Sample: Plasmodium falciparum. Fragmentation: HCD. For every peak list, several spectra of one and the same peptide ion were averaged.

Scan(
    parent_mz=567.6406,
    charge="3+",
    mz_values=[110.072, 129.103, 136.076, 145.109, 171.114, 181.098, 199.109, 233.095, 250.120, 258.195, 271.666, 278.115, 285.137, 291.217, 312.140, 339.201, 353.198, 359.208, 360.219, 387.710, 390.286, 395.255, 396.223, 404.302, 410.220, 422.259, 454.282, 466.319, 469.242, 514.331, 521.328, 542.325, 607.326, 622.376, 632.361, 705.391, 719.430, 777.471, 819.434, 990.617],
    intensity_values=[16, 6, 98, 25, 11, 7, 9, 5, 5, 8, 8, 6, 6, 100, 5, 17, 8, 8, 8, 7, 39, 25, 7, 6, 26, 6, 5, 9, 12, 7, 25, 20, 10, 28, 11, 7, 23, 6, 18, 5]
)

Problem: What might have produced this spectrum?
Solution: (itraq4)-LHFYNYPTMVK(itraq4)
Estimated confidence: 0.99

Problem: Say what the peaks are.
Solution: H immonium = 110.072 | Y immonium = 136.076 | tag ion = 145.109 | internal PT-CO = 171.114 | internal PT-H2O = 181.098 | internal PT = 199.109 | internal TM = 233.095 | internal YN-CO = 250.120 | b1 = 258.195 | b3^2 = 271.666 | internal YN = 278.115 | internal HF = 285.137 | y1 = 291.217 | b4^2 = 353.198 | y5^2 = 360.219 | y2 = 390.286 | b2 = 395.255 | b5^2 = 410.220 | a3 = 514.331 | y3 = 521.328 | b3 = 542.325 | y4 = 622.376 | b4 = 705.391 | y5 = 719.430 | b5 = 819.434

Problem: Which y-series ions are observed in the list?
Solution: y1, y2, y3, y4 and y5.

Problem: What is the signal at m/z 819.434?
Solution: The ion b5 gives the peak at m/z 819.434; it corresponds to the first 5 residues (LHFYN), charge 1+.

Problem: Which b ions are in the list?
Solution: b1, b2, b3, b4 and b5.